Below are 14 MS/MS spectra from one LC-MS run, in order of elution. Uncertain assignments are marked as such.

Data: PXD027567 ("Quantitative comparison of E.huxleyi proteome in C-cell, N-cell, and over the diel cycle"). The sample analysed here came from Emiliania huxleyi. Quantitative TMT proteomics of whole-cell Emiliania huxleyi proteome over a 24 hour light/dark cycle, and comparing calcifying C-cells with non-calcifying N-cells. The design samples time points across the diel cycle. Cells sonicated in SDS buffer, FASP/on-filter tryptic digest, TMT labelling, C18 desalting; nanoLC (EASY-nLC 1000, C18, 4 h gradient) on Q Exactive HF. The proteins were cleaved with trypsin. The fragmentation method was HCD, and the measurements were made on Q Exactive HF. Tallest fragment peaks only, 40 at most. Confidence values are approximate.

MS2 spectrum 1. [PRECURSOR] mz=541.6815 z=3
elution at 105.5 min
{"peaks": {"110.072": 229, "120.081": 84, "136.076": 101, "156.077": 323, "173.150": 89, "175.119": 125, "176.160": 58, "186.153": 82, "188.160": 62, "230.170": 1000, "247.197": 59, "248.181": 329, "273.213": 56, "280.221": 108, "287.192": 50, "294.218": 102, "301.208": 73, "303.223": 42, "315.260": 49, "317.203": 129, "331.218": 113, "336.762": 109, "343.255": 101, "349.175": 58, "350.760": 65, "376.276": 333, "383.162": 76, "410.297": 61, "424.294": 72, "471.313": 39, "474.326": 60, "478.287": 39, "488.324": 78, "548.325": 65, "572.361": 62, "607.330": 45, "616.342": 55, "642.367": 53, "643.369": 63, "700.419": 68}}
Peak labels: 120.081 = F immonium; 230.170 = whole tag; 294.218 = b1++; 350.760 = b2++; 376.276 = y1+; 424.294 = b3++; 488.324 = b4++; 548.325 = y3+
Match: [TMT6plex]-K[TMT6plex]IFQVGDK[TMT6plex] selected as M+1
Certainty: 99%
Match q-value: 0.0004
Order not shown by the fragments: G6-D7

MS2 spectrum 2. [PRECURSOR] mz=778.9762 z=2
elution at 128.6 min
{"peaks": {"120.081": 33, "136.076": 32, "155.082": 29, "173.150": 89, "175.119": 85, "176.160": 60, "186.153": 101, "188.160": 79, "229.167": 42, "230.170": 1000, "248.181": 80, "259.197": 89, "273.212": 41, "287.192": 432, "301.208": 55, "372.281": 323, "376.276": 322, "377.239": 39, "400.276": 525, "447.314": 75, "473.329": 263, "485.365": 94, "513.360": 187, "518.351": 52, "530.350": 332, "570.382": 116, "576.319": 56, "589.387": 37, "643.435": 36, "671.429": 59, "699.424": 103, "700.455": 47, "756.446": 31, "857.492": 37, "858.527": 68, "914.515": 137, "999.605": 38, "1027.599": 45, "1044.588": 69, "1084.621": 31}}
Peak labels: 155.082 = internal-GP; 230.170 = whole tag; 259.197 = a1+; 287.192 = b1+; 372.281 = a2+; 376.276 = y1+; 400.276 = b2+; 473.329 = y2+; 485.365 = a3+; 513.360 = b3+; 530.350 = y3+; 570.382 = b4+; 643.435 = y4+; 671.429 = a5+; 699.424 = b5+; 700.455 = y5+; 756.446 = b6+; 857.492 = b7+; 858.527 = y7+; 914.515 = b8+; 999.605 = a9+; 1027.599 = b9+; 1044.588 = y9+; 1084.621 = b10+
Match: [TMT6plex]-GLIGEGTGIGPK[TMT6plex]
Certainty: 99%
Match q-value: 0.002
Order not shown by the fragments: none

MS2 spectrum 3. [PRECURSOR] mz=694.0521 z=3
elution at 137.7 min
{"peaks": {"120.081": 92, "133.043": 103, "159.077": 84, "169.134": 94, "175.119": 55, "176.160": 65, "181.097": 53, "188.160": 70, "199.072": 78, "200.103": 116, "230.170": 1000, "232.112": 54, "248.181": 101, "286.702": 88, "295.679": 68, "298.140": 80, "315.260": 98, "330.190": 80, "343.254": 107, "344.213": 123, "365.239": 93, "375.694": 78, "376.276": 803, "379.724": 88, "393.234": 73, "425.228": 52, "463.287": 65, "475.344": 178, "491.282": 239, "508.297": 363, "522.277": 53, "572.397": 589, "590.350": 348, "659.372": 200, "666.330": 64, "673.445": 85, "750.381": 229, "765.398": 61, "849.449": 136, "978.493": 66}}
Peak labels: 120.081 = F immonium; 133.043 = C(cam) immonium; 159.077 = internal-SA; 200.103 = internal-AQ; 230.170 = whole tag; 286.702 = y3++; 344.213 = b1+; 376.276 = y1+; 463.287 = a2+; 475.344 = y2+; 491.282 = b2+; 572.397 = y3+; 590.350 = b3+; 673.445 = y4+; 750.381 = b4+; 849.449 = b5+; 978.493 = b6+
Match: [TMT6plex]-NFVC[Carbamidomethyl]VESAQAATPVK[TMT6plex] selected as M+1
Certainty: 99%
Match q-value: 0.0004
Order not shown by the fragments: S7-A11

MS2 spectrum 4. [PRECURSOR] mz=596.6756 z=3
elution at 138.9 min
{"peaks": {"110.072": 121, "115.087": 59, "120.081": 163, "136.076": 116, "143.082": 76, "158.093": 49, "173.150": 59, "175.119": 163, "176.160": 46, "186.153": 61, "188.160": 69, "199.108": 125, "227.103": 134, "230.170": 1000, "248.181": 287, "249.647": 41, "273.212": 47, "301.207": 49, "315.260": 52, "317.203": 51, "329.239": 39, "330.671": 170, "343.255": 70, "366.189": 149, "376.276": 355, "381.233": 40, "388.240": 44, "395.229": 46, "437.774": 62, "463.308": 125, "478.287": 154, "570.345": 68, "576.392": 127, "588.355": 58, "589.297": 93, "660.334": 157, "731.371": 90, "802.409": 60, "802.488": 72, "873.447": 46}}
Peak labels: 230.170 = whole tag; 273.212 = a1+; 301.207 = b1+; 376.276 = y1+; 463.308 = y2+; 576.392 = y3+; 589.297 = b4+; 660.334 = b5+; 731.371 = b6+; 802.409 = b7+; 802.488 = y5+; 873.447 = b8+
Match: [TMT6plex]-AAC[Carbamidomethyl]GAAAAIPELSK[TMT6plex]
Certainty: 99%
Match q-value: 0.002
Order not shown by the fragments: A2-G4, P10-E11

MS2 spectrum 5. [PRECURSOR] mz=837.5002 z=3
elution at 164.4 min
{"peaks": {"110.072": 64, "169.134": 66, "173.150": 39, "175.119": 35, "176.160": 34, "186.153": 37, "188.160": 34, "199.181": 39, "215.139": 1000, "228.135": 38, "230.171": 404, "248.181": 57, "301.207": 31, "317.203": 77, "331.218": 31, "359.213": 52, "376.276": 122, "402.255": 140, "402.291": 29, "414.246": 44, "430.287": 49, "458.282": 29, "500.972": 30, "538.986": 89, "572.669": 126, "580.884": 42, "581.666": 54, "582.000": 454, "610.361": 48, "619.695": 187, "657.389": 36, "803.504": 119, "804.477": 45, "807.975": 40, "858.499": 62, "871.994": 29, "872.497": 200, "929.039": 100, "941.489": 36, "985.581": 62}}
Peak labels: 215.139 = y2+; 228.135 = internal-IN; 230.171 = whole tag; 402.255 = b3++; 580.884 = b4++; 803.504 = b3+; 807.975 = b8++; 872.497 = b9++; 929.039 = b10++; 985.581 = b11++
Match: [TMT6plex]-K[TMT6plex]TDK[TMT6plex]PNENEIIINVPV
Certainty: 90%
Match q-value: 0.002
Order not shown by the fragments: K1-D3, P5-N8, I12-V14, P15-V16

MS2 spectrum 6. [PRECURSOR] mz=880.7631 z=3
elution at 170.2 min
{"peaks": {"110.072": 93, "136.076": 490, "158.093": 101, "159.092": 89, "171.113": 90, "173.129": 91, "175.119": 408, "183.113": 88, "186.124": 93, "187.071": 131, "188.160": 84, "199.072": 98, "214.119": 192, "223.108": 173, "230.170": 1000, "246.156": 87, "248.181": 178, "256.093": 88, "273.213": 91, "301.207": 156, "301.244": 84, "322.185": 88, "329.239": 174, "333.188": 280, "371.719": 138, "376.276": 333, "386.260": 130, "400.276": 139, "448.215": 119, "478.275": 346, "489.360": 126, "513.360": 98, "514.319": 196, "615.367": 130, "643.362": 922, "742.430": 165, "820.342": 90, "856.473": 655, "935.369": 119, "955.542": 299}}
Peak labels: 136.076 = Y immonium; 158.093 = y1-NH3+; 171.113 = internal-LG; 175.119 = y1+; 186.124 = internal-VN-CO; 187.071 = internal-GE; 214.119 = internal-VN; 230.170 = whole tag; 246.156 = y2+; 301.244 = a1+; 329.239 = b1+; 333.188 = y3+; 386.260 = b2+; 448.215 = y4+; 514.319 = b3+; 615.367 = a4+; 643.362 = b4+; 742.430 = b5+; 820.342 = y7+; 856.473 = b6+; 935.369 = y8+; 955.542 = b7+
Match: [TMT6plex]-VGQEVNVLGESYSLDDQEDSAR selected as M+1
Certainty: 99%
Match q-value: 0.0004
Order not shown by the fragments: L8-L14, D16-E18

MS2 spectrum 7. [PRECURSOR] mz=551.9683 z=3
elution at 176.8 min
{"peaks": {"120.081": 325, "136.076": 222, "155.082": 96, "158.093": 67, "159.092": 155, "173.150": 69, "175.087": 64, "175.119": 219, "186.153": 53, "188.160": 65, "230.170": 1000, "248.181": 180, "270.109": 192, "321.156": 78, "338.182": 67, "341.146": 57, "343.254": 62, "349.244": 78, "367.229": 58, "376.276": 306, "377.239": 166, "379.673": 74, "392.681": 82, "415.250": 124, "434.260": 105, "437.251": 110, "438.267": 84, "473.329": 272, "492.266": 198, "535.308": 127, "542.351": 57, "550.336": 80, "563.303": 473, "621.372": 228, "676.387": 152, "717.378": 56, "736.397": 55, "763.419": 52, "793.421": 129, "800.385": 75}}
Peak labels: 120.081 = F immonium; 136.076 = Y immonium; 155.082 = internal-PG; 158.093 = y1-NH3+; 175.119 = y1+; 230.170 = whole tag; 270.109 = internal-PGD; 321.156 = y2-NH3+; 338.182 = y2+; 341.146 = internal-PGDA; 349.244 = a1+; 377.239 = b1+; 434.260 = b2+; 437.251 = y3+; 535.308 = a3+; 550.336 = y4+; 563.303 = b3+; 621.372 = y5+; 676.387 = b4+; 736.397 = y6+; 763.419 = b5+; 793.421 = y7+
Match: [TMT6plex]-FGELSPGDALVYR selected as M+1
Certainty: 99%
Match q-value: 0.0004
Order not shown by the fragments: none

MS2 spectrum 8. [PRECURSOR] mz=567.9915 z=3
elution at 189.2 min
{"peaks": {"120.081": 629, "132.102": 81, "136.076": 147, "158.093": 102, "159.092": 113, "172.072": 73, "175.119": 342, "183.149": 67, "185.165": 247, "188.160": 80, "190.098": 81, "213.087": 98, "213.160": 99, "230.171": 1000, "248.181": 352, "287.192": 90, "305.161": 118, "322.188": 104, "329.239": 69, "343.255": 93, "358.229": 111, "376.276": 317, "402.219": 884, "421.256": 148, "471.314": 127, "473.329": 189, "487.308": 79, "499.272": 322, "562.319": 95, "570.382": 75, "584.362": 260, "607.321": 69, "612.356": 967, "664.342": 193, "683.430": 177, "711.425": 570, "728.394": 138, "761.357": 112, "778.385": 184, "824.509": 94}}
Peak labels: 120.081 = F immonium; 158.093 = y1-NH3+; 172.072 = internal-NG; 175.119 = y1+; 185.165 = internal-LV-CO; 213.087 = internal-DP; 213.160 = internal-LV; 230.171 = whole tag; 287.192 = b1+; 305.161 = y2-NH3+; 322.188 = y2+; 402.219 = b2+; 421.256 = y3+; 499.272 = b3+; 584.362 = a4+; 607.321 = y5+; 612.356 = b4+; 664.342 = y6+; 683.430 = a5+; 711.425 = b5+; 761.357 = y7-NH3+; 778.385 = y7+; 824.509 = b6+
Match: [TMT6plex]-GDPLVLVNGGEVFR selected as M+1
Certainty: 99%
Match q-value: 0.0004
Order not shown by the fragments: G10-E11

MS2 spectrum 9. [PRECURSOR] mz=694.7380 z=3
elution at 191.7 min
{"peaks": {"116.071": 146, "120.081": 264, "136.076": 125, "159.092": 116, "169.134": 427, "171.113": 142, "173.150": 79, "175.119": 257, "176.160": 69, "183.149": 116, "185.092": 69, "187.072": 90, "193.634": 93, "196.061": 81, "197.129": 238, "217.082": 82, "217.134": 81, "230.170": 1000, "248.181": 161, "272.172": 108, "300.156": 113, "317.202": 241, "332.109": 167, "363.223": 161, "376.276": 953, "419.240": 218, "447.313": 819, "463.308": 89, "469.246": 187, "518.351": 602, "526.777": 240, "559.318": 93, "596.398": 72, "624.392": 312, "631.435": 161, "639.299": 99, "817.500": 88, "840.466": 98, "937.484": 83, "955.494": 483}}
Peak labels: 169.134 = internal-PV-CO; 171.113 = internal-IG; 187.072 = internal-GE; 197.129 = internal-PV; 217.082 = internal-TD; 230.170 = whole tag; 300.156 = internal-IGE; 317.202 = b1+; 332.109 = internal-TDD; 376.276 = y1+; 447.313 = y2+; 518.351 = y3+; 596.398 = a4+; 624.392 = b4+; 631.435 = y4+; 639.299 = internal-PPLTDD; 817.500 = y6+; 840.466 = b6+; 937.484 = b7-H2O+; 955.494 = b7+
Match: [TMT6plex]-SPPLTDDPVIGEIAAK[TMT6plex] selected as M+1
Certainty: 99%
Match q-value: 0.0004
Order not shown by the fragments: P2-L4, T5-D6, P8-I10, G11-E12

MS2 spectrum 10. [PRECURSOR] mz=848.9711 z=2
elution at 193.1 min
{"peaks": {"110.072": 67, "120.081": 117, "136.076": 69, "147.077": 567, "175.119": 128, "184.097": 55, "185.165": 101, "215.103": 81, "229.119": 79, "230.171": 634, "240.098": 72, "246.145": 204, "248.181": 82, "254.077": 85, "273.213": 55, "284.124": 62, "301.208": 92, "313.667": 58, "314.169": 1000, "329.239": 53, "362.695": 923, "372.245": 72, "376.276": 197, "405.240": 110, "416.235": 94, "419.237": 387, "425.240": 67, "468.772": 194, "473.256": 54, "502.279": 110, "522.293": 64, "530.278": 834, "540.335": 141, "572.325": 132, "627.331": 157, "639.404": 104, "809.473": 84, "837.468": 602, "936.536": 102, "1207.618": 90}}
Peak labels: 147.077 = y1+; 229.119 = y2-NH3+; 230.171 = whole tag; 246.145 = y2+; 273.213 = a1+; 301.208 = b1+; 416.235 = b2+; 425.240 = internal-PLVD; 473.256 = b3+; 522.293 = internal-PPLVD; 530.278 = b4+; 627.331 = b5+; 809.473 = a7+; 837.468 = b7+; 936.536 = b8+; 1207.618 = b11-H2O+
Match: [TMT6plex]-ADGGPPLVDSSILVQ
Certainty: 99%
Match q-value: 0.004
Order not shown by the fragments: P6-L7, D9-L13

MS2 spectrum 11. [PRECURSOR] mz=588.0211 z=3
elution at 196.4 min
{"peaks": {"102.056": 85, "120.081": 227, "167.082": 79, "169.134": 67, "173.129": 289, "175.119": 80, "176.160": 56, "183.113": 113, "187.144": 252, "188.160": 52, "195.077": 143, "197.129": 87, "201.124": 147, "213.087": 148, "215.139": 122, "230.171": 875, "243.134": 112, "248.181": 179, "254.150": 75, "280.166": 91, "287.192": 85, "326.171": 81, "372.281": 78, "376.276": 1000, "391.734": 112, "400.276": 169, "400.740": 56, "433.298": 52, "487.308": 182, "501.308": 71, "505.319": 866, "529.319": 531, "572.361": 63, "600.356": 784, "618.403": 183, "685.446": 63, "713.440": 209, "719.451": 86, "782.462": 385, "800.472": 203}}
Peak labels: 102.056 = E immonium; 173.129 = internal-LS-CO; 183.113 = internal-LS-H2O; 187.144 = internal-TL-CO; 197.129 = internal-TL-H2O; 201.124 = internal-LS; 215.139 = internal-TL; 230.171 = whole tag; 243.134 = internal-LE; 287.192 = b1+; 372.281 = a2+; 376.276 = y1+; 400.276 = b2+; 487.308 = y2-H2O+; 505.319 = y2+; 529.319 = b3+; 572.361 = a4+; 600.356 = b4+; 618.403 = y3+; 685.446 = a5+; 713.440 = b5+; 719.451 = y4+; 782.462 = b6-H2O+; 800.472 = b6+
Match: [TMT6plex]-GLEALSLETLEK[TMT6plex] selected as M+1
Certainty: 99%
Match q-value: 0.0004
Order not shown by the fragments: L7-E8

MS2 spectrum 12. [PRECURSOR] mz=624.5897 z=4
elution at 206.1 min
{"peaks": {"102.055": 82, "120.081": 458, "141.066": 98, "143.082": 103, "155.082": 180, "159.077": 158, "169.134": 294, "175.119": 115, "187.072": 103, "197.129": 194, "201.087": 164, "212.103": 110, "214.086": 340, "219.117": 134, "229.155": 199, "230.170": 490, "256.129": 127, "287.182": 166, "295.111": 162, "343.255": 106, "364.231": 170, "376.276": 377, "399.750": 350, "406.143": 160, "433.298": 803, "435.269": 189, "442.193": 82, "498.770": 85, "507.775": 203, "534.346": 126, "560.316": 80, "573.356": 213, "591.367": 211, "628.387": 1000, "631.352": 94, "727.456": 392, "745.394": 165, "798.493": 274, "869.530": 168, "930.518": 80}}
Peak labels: 102.055 = E immonium; 120.081 = F immonium; 141.066 = internal-GT-H2O; 143.082 = internal-AA; 155.082 = internal-PG; 159.077 = internal-GT; 169.134 = internal-VP-CO; 187.072 = internal-GE; 197.129 = internal-VP; 201.087 = internal-AE; 230.170 = whole tag; 256.129 = internal-PGT; 287.182 = y4-H2O++; 295.111 = internal-FM[Oxidation]; 343.255 = b1+; 376.276 = y1+; 433.298 = y2+; 442.193 = internal-PGTGE; 507.775 = y9-H2O++; 534.346 = y3+; 573.356 = y4-H2O+; 591.367 = y4+; 628.387 = b4+; 727.456 = b5+; 798.493 = b6+; 869.530 = b7+
Match: [TMT6plex]-IGLDVAAAEFM[Oxidation]VPGTGEGTGK[TMT6plex] selected as M+1
Certainty: 65%
Next best: [TMT6plex]-IGLDVAAAEFMVP[Oxidation]GTGEGTGK[TMT6plex] selected as M+1 - 20%

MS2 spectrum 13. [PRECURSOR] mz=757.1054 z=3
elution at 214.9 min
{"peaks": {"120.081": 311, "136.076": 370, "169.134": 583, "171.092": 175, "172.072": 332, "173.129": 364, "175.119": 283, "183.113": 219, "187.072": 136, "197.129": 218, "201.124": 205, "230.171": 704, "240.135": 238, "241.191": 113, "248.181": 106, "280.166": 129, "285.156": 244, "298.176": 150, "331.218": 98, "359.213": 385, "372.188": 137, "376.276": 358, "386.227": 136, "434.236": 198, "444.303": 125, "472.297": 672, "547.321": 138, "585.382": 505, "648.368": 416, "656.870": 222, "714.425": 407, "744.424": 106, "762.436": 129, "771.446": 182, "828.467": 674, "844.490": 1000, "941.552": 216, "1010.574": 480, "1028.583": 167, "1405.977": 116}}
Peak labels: 169.134 = internal-PV-CO; 172.072 = internal-NG; 173.129 = internal-LS-CO; 175.119 = y1+; 183.113 = internal-LS-H2O; 187.072 = internal-EG; 197.129 = internal-PV; 201.124 = internal-LS; 230.171 = whole tag; 280.166 = internal-PVT-H2O; 285.156 = internal-ING; 298.176 = internal-PVT; 331.218 = a1+; 359.213 = b1+; 372.188 = internal-SING; 434.236 = y4+; 444.303 = a2+; 472.297 = b2+; 547.321 = y5+; 585.382 = b3+; 648.368 = y6+; 714.425 = b4+; 771.446 = b5+; 828.467 = b6+; 844.490 = y8+; 941.552 = b7+; 1010.574 = b8-H2O+; 1028.583 = b8+
Match: [TMT6plex]-EIIEGGLSINGLPVTLSATR
Certainty: 99%
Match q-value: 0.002
Order not shown by the fragments: I9-L12, P13-V14, S17-T19

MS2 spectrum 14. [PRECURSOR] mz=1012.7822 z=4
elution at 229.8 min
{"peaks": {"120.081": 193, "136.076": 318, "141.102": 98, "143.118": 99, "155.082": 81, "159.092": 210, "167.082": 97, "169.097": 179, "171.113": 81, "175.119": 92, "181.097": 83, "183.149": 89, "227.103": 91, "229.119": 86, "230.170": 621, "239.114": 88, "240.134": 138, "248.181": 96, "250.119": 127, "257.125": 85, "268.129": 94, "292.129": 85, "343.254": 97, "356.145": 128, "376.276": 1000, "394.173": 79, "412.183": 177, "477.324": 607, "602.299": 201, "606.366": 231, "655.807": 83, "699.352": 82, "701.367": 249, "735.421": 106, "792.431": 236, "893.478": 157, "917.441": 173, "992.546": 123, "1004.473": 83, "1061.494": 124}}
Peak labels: 120.081 = F immonium; 141.102 = internal-PA-CO; 143.118 = internal-AV-CO; 155.082 = internal-GP; 169.097 = internal-PA; 171.113 = internal-AV; 229.119 = internal-EV; 230.170 = whole tag; 240.134 = internal-PAA; 376.276 = y1+; 412.183 = internal-PAAGD; 477.324 = y2+; 602.299 = b3+; 606.366 = y3+; 701.367 = b4+; 792.431 = y5+; 893.478 = y6+; 917.441 = b6+; 992.546 = y7+; 1004.473 = b7+; 1061.494 = b8+
Match: [TMT6plex]-NEEVSESGPSTAVELVGLNGLPAAGDAFIVTGEETK[TMT6plex] selected as M+2
Certainty: 85%
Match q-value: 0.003
Order not shown by the fragments: N1-E3, S5-E6, P9-I29, G32-E33